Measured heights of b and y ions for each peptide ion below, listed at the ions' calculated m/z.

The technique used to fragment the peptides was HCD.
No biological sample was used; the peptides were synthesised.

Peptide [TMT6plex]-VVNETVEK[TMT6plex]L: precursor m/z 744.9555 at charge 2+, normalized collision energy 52
(329.239 100) b1
(428.307 29) b2
(489.360 11) y2
(542.350 22) b3
(618.402 6) y3
(671.393 17) b4
(717.471 2) y4
(772.440 8) b5
(818.518 1) y5

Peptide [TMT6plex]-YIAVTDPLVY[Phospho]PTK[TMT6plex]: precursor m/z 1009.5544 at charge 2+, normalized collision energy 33
(376.276 23) y1
(393.234 31) b1
(477.323 2) y2
(506.318 31) b2
(563.809 3) y7++
(574.376 57) y3
(577.355 38) b3
(676.423 37) b4
(777.471 16) b5
(817.406 27) y4
(892.498 100) b6
(916.474 10) y5
(989.551 2) b7
(1029.558 3) y6
(1102.635 8) b8
(1126.611 66) y7
(1201.703 10) b9
(1241.638 5) y8
(1342.686 10) y9
(1441.754 4) y10
(1444.733 5) b10
(1512.791 5) y11
(1625.875 3) y12

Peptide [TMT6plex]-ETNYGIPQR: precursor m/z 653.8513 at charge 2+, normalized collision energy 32
(175.119 40) y1
(303.178 2) y2
(359.213 28) b1
(400.230 31) y3
(460.260 10) b2
(513.314 3) y4
(570.336 11) y5
(574.303 22) b3
(733.399 11) y6
(737.367 14) b4
(794.388 92) b5
(847.442 12) y7
(907.472 100) b6
(948.490 38) y8
(1132.584 16) b8

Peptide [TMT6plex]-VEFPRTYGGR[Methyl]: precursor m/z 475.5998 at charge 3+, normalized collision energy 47
(189.135 35) y1
(246.156 5) y2
(303.178 20) y3
(329.239 49) b1
(410.725 3) y7++
(429.755 2) b5++
(458.281 100) b2
(466.241 24) y4
(484.259 5) y8++
(548.780 1) y9++
(567.289 28) y5
(605.350 22) b3
(702.402 2) b4

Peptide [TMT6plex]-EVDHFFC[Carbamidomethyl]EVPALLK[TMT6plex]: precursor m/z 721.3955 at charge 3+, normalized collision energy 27
(355.687 5) b4++
(376.276 9) y1
(385.771 28) y5++
(429.221 11) b5++
(435.305 2) y6++
(489.360 10) y2
(502.756 11) b6++
(573.308 3) b3
(582.771 11) b7++
(602.444 7) y3
(647.292 98) b8++
(673.481 5) y4
(696.826 100) b9++
(710.367 6) b4
(745.353 2) b10++
(770.534 98) y5
(780.871 8) b11++
(837.413 4) b12++
(857.435 6) b5
(869.602 6) y6
(893.955 1) b13++
(998.645 3) y7
(1004.504 4) b6
(1158.675 2) y8
(1293.577 2) b8
(1305.744 1) y9
(1392.646 6) b9